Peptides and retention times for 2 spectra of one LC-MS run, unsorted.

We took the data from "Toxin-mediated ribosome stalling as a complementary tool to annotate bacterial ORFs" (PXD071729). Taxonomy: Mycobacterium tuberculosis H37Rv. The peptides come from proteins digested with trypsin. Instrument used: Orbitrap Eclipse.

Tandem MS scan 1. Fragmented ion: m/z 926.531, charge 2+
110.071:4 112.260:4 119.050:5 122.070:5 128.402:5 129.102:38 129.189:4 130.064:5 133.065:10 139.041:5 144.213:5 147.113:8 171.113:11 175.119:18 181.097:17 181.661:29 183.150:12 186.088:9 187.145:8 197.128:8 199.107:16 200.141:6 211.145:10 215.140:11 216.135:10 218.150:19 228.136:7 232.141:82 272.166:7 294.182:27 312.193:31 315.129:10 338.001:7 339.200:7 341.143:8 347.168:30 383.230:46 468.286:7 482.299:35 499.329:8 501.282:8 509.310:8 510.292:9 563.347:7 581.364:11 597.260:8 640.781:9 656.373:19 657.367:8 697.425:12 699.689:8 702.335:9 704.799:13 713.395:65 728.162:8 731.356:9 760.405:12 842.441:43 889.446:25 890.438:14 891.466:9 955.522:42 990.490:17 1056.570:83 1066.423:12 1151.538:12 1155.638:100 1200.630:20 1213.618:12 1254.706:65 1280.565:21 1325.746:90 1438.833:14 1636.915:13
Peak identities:
* 1155.638 = y11
* 1325.746 = y13
* 1056.570 = y10
* 232.141 = y2
* 1254.706 = y12
* 713.395 = y7
* 383.230 = internal PTIA
* 842.441 = y8
* 955.522 = y9
* 482.299 = internal PTIAV
* 312.193 = internal PTI
* 347.168 = y3
* 294.182 = internal PTI-18
* 656.373 = y6
* 175.119 = y1
* 199.107 = b2-17
* 1438.833 = y14
* 1636.915 = y16
* 697.425 = b7
* 183.150 = internal PI-28
* 581.364 = internal PTIAVV
* 171.113 = internal AV
* 215.140 = internal TI
* 211.145 = internal PI
* 216.135 = b2
* 510.292 = b5-17
* 187.145 = internal TI-28
* 509.310 = b5-18
* 197.128 = internal TI-18
Putative peptide: SKPTIAVVTLEGPIVN[+0.9840]GR
Posterior probability: 0.95
Competing matches: KSPTIAVVTLEGPIVN[+0.9840]GR (confidence 0.05)
These differ by one swap of neighbours.
Recorded at 89.3 min

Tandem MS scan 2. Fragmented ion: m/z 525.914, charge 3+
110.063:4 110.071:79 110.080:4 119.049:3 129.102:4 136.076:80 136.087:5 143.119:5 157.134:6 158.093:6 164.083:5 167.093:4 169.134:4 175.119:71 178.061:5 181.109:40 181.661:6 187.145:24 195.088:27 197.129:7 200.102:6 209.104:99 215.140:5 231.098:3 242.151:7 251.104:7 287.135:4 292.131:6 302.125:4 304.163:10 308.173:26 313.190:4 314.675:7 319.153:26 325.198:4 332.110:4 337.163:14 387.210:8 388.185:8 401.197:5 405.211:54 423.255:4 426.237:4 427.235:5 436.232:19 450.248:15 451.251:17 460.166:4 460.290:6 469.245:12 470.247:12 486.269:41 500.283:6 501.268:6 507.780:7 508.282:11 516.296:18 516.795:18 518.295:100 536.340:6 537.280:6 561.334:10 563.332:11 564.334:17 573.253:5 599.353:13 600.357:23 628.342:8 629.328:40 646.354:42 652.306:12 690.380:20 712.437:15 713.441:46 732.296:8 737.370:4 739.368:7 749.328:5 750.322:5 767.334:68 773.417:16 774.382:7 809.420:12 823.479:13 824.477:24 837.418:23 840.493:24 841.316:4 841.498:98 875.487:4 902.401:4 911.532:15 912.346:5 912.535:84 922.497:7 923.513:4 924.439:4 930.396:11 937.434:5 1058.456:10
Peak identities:
* 518.295 = y4
* 136.076 = Y immonium
* 110.071 = H immonium
* 175.119 = y1
* 767.334 = b7
* 405.211 = y3
* 646.354 = y5
* 629.328 = y5-17
* 195.088 = b2
* 308.173 = b3
* 187.145 = internal LT-28
* 436.232 = b4
* 809.420 = y6
* 652.306 = b6
* 930.396 = b8
* 304.163 = y2
* 1058.456 = b9
* 628.342 = y5-18
* 388.185 = y3-17
* 242.151 = internal LQ
* 197.129 = internal LT-18
* 314.675 = y5-18^2
* 158.093 = y1-17
* 292.131 = internal YQ
* 537.280 = b5
* 501.268 = y4-17
* 500.283 = y4-18
* 749.328 = b7-18
* 215.140 = internal LT
* 332.110 = internal TDD
* 287.135 = y2-17
* 924.439 = y7
* 902.401 = a8
* 167.093 = a2
* 460.166 = internal QTDD
* 231.098 = internal TE
Putative peptide: GHLQTDDYQLTER
Posterior probability: 0.90
Recorded at 49.1 min